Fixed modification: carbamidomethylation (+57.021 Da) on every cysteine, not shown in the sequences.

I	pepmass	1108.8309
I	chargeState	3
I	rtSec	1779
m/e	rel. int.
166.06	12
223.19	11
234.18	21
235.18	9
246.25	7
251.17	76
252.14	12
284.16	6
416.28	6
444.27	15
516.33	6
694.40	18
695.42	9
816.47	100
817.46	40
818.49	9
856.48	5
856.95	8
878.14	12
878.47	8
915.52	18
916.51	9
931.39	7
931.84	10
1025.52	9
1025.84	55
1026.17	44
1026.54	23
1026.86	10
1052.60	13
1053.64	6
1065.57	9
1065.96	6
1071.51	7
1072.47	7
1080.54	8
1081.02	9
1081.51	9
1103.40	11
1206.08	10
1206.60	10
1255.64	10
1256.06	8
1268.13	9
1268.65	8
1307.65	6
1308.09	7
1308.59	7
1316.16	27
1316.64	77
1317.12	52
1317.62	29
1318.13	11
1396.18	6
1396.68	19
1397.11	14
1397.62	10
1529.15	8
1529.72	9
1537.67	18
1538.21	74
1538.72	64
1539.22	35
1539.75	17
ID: LHPSVCPPYNADFDGDEMNLHVPQSEEAR (prob. 90%)
Mods: only the fixed ones
Molecular formula: C142H210N40O49S2
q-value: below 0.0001
Protein match: Multifunctional fusion protein (rpo1C, A9A460)
Residues: 448-476
Precursor neutral mass: 3323.471 Da
Residues whose order the peaks leave open: L1-H2, P3-V5, P7-D14, G15-D16, E17-L20, P23-E27, A28-R29
What each peak is:
mz,ion
246.25,y2
816.47,y7
915.52,y8
1052.60,y9
1539.75,y13
856.48,y15(2+)
1316.16,y23(2+)
878.14,y23(3+)
1396.18,y24(2+)
931.39,y24(3+)
1537.67,y27(2+)
1025.84,y27(3+)
251.17,b2
694.40,b6
516.33,b5-18
223.19,a2
1080.54,y19(2+) or b19(2+)
695.42,b6 iso1
817.46,y7 iso1
916.51,y8 iso1
1053.64,y9 iso1

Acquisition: The analysed material came from Nitrosopumilus maritimus SCM1. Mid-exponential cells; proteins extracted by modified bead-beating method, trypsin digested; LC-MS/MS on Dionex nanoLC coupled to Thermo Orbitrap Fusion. Conditions of this sample: strain: SCM1; material: whole cells; medium: trace metal clean medium with 1 mM ammonia. The digestion used trypsin. MS instrument: Orbitrap Fusion. Fragments were measured at unit resolution, so match them within 0.5 m/z.